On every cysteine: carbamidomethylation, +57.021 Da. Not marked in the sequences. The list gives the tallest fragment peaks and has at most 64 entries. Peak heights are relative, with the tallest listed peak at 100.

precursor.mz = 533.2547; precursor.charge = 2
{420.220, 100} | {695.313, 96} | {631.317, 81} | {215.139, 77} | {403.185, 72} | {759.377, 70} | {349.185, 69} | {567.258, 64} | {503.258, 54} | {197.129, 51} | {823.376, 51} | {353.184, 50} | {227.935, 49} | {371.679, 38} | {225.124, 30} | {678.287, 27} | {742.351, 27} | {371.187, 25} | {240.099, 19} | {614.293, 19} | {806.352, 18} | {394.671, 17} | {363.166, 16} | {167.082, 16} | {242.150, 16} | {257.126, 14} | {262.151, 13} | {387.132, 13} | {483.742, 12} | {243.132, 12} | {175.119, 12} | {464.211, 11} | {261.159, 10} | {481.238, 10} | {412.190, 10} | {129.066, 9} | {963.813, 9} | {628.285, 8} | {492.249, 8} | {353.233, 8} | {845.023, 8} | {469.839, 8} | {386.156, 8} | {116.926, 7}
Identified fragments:
m/z 175.12: y1
m/z 262.15: y2
m/z 349.19: y3
m/z 420.22: y4
m/z 567.26: y5
m/z 695.31: y6
m/z 823.38: y7
m/z 412.19: y7(2+)
m/z 243.13: b2
m/z 371.19: b3
m/z 503.26: y5-CH4SO
m/z 631.32: y6-CH4SO
m/z 678.29: y6-NH3
m/z 759.38: y7-CH4SO
m/z 806.35: y7-NH3
m/z 403.19: y7-H2O(2+)
m/z 225.12: b2-H2O
m/z 353.18: b3-H2O
m/z 481.24: b4-H2O
m/z 628.29: b5-H2O
m/z 215.14: a2
m/z 242.15: internal-LQ
m/z 257.13: internal-QQ
Best hit: ELQQM[Oxidation]ASSR
Match probability: 99%
Molecular formula: C41H72N14O17S
Share of listed intensity explained: 73%
Bonds covered: 7 of 8
Source protein: 11-cis retinol dehydrogenase (Rdh5, G5BBA6)
Protein's organism: Heterocephalus glaber
Residues whose order the peaks leave open: E1-L2

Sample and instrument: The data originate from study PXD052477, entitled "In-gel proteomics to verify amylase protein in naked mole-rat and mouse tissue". The study covers Mus musculus and Heterocephalus glaber. Recorded for this sample: extract: in-gel tryptic digest. The proteins underwent trypsin digestion. Precursors were fragmented using HCD; instrument: Orbitrap Exploris 480.